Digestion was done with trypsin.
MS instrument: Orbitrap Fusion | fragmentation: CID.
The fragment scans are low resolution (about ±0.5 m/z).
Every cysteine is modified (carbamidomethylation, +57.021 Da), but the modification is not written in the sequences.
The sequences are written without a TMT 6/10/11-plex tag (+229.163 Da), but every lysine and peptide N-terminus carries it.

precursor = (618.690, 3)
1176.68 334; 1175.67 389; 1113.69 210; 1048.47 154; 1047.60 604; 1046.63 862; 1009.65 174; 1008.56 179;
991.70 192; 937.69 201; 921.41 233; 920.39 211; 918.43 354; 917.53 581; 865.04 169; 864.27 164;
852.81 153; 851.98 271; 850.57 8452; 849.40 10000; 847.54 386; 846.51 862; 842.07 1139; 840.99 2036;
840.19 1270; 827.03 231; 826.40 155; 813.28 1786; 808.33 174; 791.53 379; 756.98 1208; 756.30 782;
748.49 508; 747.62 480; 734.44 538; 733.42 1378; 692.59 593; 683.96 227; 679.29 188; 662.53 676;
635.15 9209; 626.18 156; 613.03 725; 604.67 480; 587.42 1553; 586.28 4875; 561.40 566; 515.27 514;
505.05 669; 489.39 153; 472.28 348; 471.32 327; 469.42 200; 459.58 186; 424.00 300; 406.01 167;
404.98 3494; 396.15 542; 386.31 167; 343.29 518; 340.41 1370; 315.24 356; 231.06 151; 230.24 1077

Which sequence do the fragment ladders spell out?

Charge 3+ and m/z 618.690 put the neutral mass of the precursor at 1853.048 Da.

b series from the N-terminal end, starting value H+ (1.007):
b1 343.29: +342.28 = L/I with the terminal +229.16
b2 471.32: +128.03 = Q
b3 586.28: +114.96 = D
b4 733.42: +147.14 = F
b5 846.51: +113.09 = L/I
b6 917.53: +71.02 = A
b7 1046.63: +129.10 = E
b8 1175.67: +129.04 = E
From the last b ion to the whole peptide (MH+, less water): 660.37 = an unresolved gap

These singly charged ions give only part of the sequence: LQDFLAEE[660.37 Da]. L stands for leucine or isoleucine, which have the same mass.

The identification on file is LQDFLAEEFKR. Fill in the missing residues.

The gap of 660.37 is FK[+229.1629]R, calculated 660.427.
Peptide mass: 1853.045 Da (calculated).

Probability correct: 99%
Peak annotations: 315.24: a1; 340.41: y3 2+; 343.29: b1; 404.98: y4 2+; 469.42: y5 2+; 471.32: b2; 561.40: y7 2+; 586.28: b3; 587.42: b3 isotope; 635.15: y8 2+; 692.59: y9 2+; 733.42: b4; 734.44: b4 isotope; 791.53: y4-NH3; 840.19: b10 2+; 846.51: b5; 847.54: b5 isotope; 917.53: b6; 918.43: b6 isotope; 1008.56: y6; 1046.63: b7; 1047.60: b7 isotope; 1175.67: b8; 1176.68: b8 isotope